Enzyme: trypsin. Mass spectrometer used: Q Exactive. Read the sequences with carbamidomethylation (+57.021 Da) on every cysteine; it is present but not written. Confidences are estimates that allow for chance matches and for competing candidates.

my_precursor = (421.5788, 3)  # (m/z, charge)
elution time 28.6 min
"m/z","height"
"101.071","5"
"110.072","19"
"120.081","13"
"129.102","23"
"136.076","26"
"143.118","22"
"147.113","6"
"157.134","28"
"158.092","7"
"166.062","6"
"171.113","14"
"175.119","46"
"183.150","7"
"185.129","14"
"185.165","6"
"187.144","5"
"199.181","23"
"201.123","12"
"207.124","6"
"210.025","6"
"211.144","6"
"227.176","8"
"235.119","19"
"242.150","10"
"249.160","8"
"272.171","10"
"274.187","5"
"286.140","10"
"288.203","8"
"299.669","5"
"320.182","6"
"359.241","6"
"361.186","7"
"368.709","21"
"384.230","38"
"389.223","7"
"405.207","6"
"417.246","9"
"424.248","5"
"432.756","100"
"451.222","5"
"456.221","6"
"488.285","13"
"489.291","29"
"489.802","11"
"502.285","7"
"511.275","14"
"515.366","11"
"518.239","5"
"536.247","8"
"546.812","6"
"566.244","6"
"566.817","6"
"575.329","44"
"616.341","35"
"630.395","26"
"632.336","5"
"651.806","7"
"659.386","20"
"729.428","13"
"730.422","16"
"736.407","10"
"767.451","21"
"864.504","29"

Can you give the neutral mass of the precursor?
1261.715 Da, where the mass equals 3 times (m/z − 1.00728).

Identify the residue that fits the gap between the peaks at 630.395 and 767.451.
The interval measures 137.056 and matches histidine (H), residue mass 137.059.

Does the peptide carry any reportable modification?
The answer is no.

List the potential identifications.
LGDLPHDVLRK
Conf.: 0.99

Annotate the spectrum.
H immonium = 110.072, y1-H2O = 129.102, a2 = 143.118, y1 = 147.113, b2 = 171.113, LP-CO internal = 183.150, PH-CO internal = 207.124, LP internal = 211.144, PH internal = 235.119, b3 = 286.140, y6++ = 384.230, y7-NH3++ = 424.248, y7++ = 432.756, y4 = 515.366, y9++ = 546.812, y5 = 630.395, y6 = 767.451, y7 = 864.504

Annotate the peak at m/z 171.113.
m/z 171.113 is due to b2, that is, the first 2 residues (LG), charge 1+.

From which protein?
Amidohydrolase-related domain-containing protein (FRAAL3096, Q0RL65), residues 367 to 377.

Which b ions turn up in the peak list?
b2 and b3.